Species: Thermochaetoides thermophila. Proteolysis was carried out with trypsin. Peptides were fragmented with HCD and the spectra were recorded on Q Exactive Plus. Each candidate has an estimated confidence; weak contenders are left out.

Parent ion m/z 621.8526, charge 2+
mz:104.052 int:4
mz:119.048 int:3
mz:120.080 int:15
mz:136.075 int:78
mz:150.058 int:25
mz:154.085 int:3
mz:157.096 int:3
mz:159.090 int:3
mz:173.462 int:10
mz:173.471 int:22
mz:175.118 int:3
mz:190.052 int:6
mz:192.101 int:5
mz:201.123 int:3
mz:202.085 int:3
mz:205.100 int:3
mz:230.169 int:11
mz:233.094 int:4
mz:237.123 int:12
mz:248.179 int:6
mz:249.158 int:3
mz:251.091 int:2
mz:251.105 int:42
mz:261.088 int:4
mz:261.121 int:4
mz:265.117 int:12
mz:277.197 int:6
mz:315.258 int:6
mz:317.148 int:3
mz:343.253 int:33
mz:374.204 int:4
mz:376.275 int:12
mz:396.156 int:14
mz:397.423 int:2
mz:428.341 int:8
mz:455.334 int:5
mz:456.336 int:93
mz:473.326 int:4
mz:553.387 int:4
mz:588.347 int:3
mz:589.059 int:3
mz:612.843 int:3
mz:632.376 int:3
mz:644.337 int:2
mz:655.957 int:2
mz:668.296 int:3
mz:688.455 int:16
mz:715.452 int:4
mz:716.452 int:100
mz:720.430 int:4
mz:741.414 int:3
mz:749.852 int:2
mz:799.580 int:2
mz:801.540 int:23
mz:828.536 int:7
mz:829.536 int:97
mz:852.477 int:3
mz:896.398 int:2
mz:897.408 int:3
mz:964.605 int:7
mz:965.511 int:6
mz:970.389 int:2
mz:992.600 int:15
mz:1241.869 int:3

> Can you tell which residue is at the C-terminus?
M (methionine).

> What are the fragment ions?
- imm M, 104.052
- imm Y, 136.075
- y1, 150.058
- tag ion, 230.169
- y2-H2O, 233.094
- int. YT-CO, 237.123
- y2, 251.105
- int. PY, 261.121
- int. YT, 265.117
- a1, 315.258
- b1, 343.253
- int. IPY, 374.204
- y3-H2O, 396.156
- a2, 428.341
- b2, 456.336
- b3, 553.387
- precursor-H2O++, 612.843
- a4, 688.455
- b4, 716.452
- a5, 801.540
- b5, 829.536
- a6, 964.605
- b6, 992.600

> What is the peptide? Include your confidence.
[+229.1629]-LIPYLYTM
Certainty: near certain, 99%

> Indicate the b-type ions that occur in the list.
b1, b2, b3, b4, b5 and b6.

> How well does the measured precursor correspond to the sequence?
Calc. m/z 621.8539, error -2.1 ppm.

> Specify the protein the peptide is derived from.
alpha-glucosidase (CTHT_0031850, G0S4V9, Chaetomium thermophilum), residues 490 to 497.